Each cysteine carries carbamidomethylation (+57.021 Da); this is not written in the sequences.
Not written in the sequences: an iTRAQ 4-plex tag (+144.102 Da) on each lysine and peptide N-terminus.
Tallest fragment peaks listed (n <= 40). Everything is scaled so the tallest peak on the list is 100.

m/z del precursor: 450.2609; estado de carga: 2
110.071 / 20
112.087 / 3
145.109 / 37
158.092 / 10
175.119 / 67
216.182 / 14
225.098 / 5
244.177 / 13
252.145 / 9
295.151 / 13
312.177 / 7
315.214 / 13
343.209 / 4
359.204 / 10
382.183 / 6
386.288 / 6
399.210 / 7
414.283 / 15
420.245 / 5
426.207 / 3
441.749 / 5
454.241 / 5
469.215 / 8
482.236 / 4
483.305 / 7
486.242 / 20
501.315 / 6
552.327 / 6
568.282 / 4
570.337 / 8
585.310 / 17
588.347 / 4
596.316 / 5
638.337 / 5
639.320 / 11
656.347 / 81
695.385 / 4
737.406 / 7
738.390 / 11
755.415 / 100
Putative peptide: VAVSSHR (prob. 0.99)
Theoretical neutral mass: 898.5106 Da
Precursor mass error: -3.8 ppm
Intensity explained: 70%
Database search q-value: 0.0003
Taxon: Mus musculus
Observed mass: 898.507 Da
Matched peaks:
y1: 175.119
y2: 312.177
y3: 399.210
y4: 486.242
y5: 585.310
y6: 656.347
b1: 244.177
b2: 315.214
b3: 414.283
b4: 501.315
b5: 588.347
y1-17: 158.092
y2-17: 295.151
y3-17: 382.183
y4-17: 469.215
y5-17: 568.282
y6-18: 638.337
y6-17: 639.320
b4-18: 483.305
b5-18: 570.337
a1: 216.182
a3: 386.288
precursor-17^2: 441.749
int SH: 225.098
immonium H: 110.071
immonium R-17: 112.087
intact tag: 145.109

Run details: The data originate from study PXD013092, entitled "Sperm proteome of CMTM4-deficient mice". Sample origin: Mus musculus. Experimental condition: material: sperm; itraq mix: Cmtm4 knockout and wild type. Proteins were subjected to digestion with trypsin. Measurements were performed with Q Exactive as the instrument.